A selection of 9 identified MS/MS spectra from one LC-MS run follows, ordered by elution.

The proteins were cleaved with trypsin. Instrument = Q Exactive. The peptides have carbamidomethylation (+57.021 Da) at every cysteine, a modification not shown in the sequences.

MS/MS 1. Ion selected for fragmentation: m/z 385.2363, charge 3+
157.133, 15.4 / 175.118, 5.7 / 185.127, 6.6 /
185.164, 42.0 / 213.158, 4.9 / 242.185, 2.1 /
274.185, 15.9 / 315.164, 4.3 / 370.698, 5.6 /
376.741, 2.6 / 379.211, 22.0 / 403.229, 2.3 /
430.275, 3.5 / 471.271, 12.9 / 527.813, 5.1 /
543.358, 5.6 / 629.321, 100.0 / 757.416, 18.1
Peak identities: 175.118: y1+ +R; 274.185: y2+ +V; 403.229: y3+ +E; 629.321: y5+ +PE; 315.164: y5++; 757.416: y6+ +K; 379.211: y6++; 471.271: y8++ +AI; 527.813: y9++ +I; 213.158: b2+ +VI; 370.698: y6-NH3++; 185.164: a2+; 157.133: int. IA-CO; 185.127: int. IA; 242.185: int. IK
Assignment: VIAIKPEEVR - very strong, 99%

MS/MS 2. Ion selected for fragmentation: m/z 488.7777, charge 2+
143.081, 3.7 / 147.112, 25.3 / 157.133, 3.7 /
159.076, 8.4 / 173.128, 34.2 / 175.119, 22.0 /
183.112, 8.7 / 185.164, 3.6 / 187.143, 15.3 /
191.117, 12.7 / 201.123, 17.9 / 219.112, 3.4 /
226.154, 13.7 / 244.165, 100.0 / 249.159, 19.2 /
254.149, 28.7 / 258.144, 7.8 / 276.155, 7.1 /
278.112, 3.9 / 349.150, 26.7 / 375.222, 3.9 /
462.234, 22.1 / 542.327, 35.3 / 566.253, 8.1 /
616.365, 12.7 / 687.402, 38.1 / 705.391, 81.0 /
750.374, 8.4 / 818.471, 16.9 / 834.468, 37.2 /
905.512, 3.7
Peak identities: 147.112: y1+ +K; 276.155: y2+ +E; 375.222: y3+ +V; 616.365: y5+ +QL; 687.402: y6+ +A; 834.468: y7+ +F; 905.512: y8+ +A; 143.081: b2+ +AA; 258.144: y2-H2O+
Assignment: AAFAQLVEK - very strong, 99%

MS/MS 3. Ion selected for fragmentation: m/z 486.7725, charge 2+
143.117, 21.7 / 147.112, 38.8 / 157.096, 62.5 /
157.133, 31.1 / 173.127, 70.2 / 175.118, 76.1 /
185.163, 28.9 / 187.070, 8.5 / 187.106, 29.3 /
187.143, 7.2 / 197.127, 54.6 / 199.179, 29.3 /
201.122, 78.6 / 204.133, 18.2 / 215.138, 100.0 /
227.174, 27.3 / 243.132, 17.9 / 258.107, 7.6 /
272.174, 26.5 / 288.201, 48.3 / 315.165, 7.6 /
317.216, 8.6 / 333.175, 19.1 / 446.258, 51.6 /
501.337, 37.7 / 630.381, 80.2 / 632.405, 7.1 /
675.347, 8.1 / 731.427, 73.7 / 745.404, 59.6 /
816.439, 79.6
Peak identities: 147.112: y1+ +K; 204.133: y2+ +G; 333.175: y3+ +E; 446.258: y4+ +L; 630.381: y6+ +AI; 745.404: y7+ +D; 816.439: y8+ +A; 157.096: b2+ +GV; 187.106: y2-NH3+; 315.165: y3-H2O+; 258.107: int. ADA
Assignment: GVADAILEGK - very strong, 99%

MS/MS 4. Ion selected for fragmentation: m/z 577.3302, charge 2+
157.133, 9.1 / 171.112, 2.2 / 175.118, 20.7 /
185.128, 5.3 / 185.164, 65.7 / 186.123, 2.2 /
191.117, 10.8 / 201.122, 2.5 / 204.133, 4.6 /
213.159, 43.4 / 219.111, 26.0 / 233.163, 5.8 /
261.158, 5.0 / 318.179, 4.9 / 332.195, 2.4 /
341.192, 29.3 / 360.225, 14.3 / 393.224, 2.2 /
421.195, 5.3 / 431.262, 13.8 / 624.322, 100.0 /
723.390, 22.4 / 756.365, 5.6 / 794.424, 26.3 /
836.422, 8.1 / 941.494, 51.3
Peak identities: 204.133: y2+ +GK; 341.192: y3+ +H; 624.322: y5+ +PW; 723.390: y6+ +V; 794.424: y7+ +A; 941.494: y8+ +F; 213.159: b2+ +VL; 360.225: b3+ +F; 431.262: b4+ +A; 186.123: y2-H2O+; 185.164: a2+; 171.112: int. AV; 191.117: int. FA-CO; 219.111: int. FA; 233.163: int. LF-CO; 261.158: int. LF; 318.179: int. FAV; 332.195: int. LFA; 421.195: int. PWH
Assignment: VLFAVPWHGK - very strong, 99%

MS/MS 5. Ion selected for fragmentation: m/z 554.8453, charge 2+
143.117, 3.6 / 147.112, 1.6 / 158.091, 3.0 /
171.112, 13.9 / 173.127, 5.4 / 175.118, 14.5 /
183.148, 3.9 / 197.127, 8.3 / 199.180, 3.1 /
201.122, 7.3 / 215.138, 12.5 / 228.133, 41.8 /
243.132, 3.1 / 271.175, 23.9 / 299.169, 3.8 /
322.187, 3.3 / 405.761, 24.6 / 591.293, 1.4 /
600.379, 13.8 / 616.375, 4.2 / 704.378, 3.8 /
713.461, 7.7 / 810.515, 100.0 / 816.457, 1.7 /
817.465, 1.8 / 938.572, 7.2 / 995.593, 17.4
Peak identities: 175.118: y1+ +R; 600.379: y5+; 713.461: y6+ +L; 810.515: y7+ +P; 405.761: y7++; 938.572: y9+ +GA; 995.593: y10+ +G; 171.112: b2+ +LG; 228.133: b3+ +G; 299.169: b4+ +A; 158.091: y1-NH3+; 143.117: a2+; 271.175: a4+
Assignment: LGGAPLNVLVR - very strong, 99%

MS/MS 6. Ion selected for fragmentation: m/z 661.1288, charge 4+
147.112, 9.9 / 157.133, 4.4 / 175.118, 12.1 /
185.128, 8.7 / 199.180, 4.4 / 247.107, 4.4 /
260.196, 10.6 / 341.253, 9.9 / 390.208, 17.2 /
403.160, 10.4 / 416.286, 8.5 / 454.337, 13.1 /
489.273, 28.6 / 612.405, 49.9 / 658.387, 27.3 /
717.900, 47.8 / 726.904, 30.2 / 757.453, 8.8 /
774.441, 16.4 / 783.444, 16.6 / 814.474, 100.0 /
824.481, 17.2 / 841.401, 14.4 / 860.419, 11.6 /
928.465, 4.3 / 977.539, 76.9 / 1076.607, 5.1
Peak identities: 147.112: y1+ +K; 260.196: y2+ +L; 416.286: y4+ +GV; 658.387: y6+ +NQ; 757.453: y7+ +V; 814.474: y8+ +G; 977.539: y9+ +Y; 489.273: y9++; 1076.607: y10+ +V; 341.253: b3+ +KVI; 454.337: b4+ +I; 612.405: b6+ +SA; 726.904: b15++; 783.444: b16++ +I; 717.900: b15-H2O++; 774.441: b16-H2O++
Assignment: KVIISAPGGKDVDATIVYGVNQGVLK - strong, 90%

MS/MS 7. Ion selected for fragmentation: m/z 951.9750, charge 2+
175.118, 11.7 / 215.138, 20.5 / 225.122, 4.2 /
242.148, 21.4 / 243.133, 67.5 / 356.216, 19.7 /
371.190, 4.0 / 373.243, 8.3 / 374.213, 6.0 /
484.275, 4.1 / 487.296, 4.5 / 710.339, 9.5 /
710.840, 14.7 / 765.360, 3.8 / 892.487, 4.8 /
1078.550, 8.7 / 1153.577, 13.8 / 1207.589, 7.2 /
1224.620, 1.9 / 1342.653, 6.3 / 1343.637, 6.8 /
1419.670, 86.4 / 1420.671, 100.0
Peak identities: 175.118: y1+ +R; 374.213: y3+ +QA; 487.296: y4+ +I; 892.487: y7+ +YEI; 1078.550: y9+ +GE; 1207.589: y10+ +E; 1419.670: y12+ +PD; 710.339: y12++; 243.133: b2+ +LE; 356.216: b3+ +L; 484.275: b4+ +Q; 765.360: y13-H2O++; 225.122: b2-H2O+; 215.138: a2+; 242.148: int. LQ; 371.190: int. ELQ; 710.840: y12++ M+1; 1420.671: y12+ M+1
Assignment: LELQPDEGEYEIIQAR - very strong, 99%

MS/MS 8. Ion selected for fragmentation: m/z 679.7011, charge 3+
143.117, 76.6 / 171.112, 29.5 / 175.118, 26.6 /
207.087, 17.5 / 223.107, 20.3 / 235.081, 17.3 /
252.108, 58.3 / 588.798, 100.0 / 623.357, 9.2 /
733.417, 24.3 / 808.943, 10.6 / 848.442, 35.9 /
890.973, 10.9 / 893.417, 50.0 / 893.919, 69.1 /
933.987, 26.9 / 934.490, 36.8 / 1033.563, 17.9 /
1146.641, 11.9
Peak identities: 175.118: y1+ +R; 733.417: y7+; 848.442: y8+ +D; 1033.563: y10+ +GK; 1146.641: y11+ +L; 623.357: y12++ +V; 808.943: y15++ +EEI; 933.987: y17++ +SY; 171.112: b2+ +GL; 143.117: a2+; 934.490: y17++ M+1
Assignment: GLSYEEIVLGKDATVTSVR - strong, 90%

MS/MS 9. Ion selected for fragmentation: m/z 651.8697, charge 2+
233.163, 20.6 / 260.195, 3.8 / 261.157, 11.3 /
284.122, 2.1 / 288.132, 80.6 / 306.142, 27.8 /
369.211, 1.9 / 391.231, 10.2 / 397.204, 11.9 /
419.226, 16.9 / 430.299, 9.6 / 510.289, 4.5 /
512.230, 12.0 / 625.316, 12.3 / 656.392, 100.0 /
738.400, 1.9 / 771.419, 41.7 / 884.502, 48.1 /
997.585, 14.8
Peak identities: 260.195: y2+ +IK; 430.299: y4+ +GL; 656.392: y6+ +PE; 771.419: y7+ +D; 884.502: y8+ +I; 997.585: y9+ +L; 306.142: b3+ +GTF; 419.226: b4+ +L; 288.132: b3-H2O+; 391.231: a4+; 233.163: int. FL-CO; 261.157: int. FL; 284.122: int. PEG; 397.204: int. PEGL; 510.289: int. PEGLI
Assignment: GTFLIDPEGLIK - very strong, 99%